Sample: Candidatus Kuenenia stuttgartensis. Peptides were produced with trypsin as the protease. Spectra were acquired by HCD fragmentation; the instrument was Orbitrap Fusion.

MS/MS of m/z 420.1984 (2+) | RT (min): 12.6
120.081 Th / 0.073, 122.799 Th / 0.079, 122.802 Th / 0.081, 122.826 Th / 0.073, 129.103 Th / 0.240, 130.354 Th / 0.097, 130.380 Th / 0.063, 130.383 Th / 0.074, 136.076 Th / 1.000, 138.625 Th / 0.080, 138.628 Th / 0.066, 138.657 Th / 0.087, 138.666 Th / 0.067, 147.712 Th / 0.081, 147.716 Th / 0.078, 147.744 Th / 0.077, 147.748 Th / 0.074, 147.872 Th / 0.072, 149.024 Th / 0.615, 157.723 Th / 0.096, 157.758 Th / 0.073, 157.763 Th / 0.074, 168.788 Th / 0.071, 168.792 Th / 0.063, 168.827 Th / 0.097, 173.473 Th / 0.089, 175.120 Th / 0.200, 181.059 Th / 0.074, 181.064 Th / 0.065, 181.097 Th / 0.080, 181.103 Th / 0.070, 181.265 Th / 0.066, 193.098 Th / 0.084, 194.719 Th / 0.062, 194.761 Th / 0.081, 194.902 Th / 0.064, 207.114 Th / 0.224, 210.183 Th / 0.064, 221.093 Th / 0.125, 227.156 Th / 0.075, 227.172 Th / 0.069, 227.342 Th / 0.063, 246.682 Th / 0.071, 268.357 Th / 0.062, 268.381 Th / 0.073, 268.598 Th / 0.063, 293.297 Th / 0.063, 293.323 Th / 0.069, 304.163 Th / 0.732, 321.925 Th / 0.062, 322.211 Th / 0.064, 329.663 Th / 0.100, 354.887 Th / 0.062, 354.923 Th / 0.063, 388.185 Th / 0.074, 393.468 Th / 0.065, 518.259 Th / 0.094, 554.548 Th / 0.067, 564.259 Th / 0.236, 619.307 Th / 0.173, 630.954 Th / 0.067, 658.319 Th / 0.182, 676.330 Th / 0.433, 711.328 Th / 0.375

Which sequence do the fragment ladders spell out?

A precursor at m/z 420.1984 with charge 2+ means a neutral mass of 838.382 Da.

The y-ion series, read from the C-terminus, with a start of 19.018 (water plus a proton):
y1 175.120: +156.102 = R
y2 304.163: +129.043 = E
y4 518.259: +214.096 = a gap consistent with D + V
y5 619.307: +101.048 = T
y6 676.330: +57.023 = G
Gap between the last y ion and the whole peptide (MH+): 163.06 = Y

Sequence with mass gaps: YGT<gap 214.096>ER.

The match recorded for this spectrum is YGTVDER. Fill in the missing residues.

The gap of 214.096 is VD, calculated 214.095.
Total: 838.382 Da calculated, 838.382 Da from the precursor.

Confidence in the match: near certain
Fragment matches: 136.076 = Y immonium, 175.120 = y1, 193.098 = a2, 221.093 = b2, 304.163 = y2, 329.663 = y6-H2O(2+), 518.259 = y4, 619.307 = y5, 658.319 = y6-H2O, 676.330 = y6